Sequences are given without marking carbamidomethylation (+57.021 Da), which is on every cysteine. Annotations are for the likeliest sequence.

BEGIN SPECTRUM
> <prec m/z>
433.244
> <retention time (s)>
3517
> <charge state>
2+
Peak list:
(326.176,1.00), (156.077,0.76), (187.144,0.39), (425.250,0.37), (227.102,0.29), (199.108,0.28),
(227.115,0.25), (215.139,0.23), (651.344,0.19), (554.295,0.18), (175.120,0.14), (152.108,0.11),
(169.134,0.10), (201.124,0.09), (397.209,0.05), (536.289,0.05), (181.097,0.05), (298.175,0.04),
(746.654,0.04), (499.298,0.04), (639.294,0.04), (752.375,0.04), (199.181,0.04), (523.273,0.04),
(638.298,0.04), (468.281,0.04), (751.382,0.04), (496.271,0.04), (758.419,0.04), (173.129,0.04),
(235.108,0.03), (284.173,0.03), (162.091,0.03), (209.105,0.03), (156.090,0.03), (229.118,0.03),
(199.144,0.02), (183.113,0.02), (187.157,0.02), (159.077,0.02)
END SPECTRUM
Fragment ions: 156.077 is y1 +H; 227.115 is y2 +A; 326.176 is y3 +V; 425.250 is y4 +V; 554.295 is y5 +E; 651.344 is y6 +P; 215.139 is b2 +LT; 209.105 is y2-H2O; 536.289 is y5-H2O; 187.144 is a2; 181.097 is TP-H2O internal; 199.108 is TP internal; 199.144 is VV internal; 201.124 is EV-CO internal; 227.102 is PE internal; 229.118 is EV internal
Candidate peptides: {"LTPEVVAH": "confident, 99%"}
Mods: none | Calculated mass: 864.4705 Da | Cleavages seen: 6 of 7 | Measured neutral mass: 864.473 Da | Termini: one end was not made by the enzyme

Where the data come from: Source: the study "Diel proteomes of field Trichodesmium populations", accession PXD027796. Experimental condition: organism: Trichodesmium; material: colonies of mixed morphology; setting: open ocean surface, subtropical Atlantic; extract: SDS protein extract, tryptic digest. Proteolysis: trypsin. Run on Q Exactive HF.